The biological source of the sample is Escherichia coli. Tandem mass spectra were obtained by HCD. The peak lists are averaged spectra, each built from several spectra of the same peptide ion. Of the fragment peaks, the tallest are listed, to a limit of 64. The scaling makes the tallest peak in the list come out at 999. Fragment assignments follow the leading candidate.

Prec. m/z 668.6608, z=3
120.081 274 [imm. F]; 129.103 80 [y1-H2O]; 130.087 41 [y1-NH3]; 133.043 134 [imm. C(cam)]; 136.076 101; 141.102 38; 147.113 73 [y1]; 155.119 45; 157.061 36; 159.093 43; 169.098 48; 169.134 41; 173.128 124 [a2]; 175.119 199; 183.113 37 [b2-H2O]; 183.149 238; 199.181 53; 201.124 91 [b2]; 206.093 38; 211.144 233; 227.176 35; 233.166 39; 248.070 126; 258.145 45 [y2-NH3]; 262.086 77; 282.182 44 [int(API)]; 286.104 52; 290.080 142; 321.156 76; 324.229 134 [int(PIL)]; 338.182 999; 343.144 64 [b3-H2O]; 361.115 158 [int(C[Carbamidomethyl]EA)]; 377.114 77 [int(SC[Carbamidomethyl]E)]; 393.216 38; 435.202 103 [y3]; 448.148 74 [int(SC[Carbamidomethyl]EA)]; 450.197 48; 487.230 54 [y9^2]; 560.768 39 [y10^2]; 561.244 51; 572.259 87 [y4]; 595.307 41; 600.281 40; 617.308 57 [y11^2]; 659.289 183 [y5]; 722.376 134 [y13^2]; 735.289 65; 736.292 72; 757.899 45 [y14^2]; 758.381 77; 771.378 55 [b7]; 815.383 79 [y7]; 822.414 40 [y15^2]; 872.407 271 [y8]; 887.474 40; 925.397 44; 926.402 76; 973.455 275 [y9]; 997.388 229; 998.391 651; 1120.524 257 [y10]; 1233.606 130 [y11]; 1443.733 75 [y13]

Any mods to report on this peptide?
Yes, it is modified: carbamidomethylation on C3 and carbamidomethylation on C16.

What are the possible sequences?
LSC[Carbamidomethyl]EAPILFTGGVSHC[Carbamidomethyl]QK [firm, 99%]